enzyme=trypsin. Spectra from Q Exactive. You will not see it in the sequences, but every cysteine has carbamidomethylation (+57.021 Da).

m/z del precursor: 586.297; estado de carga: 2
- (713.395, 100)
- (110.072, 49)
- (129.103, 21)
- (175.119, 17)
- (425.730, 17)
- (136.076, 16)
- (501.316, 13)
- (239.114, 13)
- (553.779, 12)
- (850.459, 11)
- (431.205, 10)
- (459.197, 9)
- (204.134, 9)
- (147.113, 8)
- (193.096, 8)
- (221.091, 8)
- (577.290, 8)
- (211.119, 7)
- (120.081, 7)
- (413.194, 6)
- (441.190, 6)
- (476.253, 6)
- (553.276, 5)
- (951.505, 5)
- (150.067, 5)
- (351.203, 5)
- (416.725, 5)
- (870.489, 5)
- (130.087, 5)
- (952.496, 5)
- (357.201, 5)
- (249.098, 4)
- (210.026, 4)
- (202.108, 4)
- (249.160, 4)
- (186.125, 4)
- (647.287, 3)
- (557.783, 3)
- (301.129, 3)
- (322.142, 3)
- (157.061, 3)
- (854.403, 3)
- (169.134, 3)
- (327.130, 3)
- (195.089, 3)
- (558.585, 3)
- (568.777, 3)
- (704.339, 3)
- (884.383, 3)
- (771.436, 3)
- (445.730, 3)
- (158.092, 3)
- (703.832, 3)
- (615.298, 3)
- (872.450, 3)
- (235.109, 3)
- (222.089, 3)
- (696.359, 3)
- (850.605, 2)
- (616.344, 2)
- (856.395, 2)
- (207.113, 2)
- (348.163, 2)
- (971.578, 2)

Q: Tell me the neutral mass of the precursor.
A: 1170.579 Da, where the mass equals 2 times (m/z − 1.00728).

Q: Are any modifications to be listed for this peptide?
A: The answer is no.

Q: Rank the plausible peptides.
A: GYTHPDNVLR
Confidence: almost certain, 99%
Other possibilities: none

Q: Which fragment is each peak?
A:
m/z 110.072: imm(H)
m/z 136.076: imm(Y)
m/z 158.092: y1-NH3+
m/z 175.119: y1+
m/z 193.096: a2+
m/z 211.119: int(TH-CO)
m/z 221.091: b2+
m/z 239.114: int(TH)
m/z 322.142: b3+
m/z 327.130: int(PDN)
m/z 357.201: y6++
m/z 416.725: y7-H2O++
m/z 425.730: y7++
m/z 431.205: a4+
m/z 441.190: b4-H2O+
m/z 459.197: b4+
m/z 476.253: y8++
m/z 501.316: y4+
m/z 557.783: y9++
m/z 577.290: precursor-H2O++
m/z 616.344: y5+
m/z 696.359: y6-NH3+
m/z 713.395: y6+
m/z 850.459: y7+
m/z 856.395: a8+
m/z 884.383: b8+
m/z 951.505: y8+

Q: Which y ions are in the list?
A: y1, y4, y5, y6, y7, y8 and y9.

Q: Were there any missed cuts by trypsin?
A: No missed sites.

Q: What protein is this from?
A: Fumarate hydratase class I (C7S16_5168, A0AAW9CWF4, Burkholderia thailandensis), residues 106 to 115.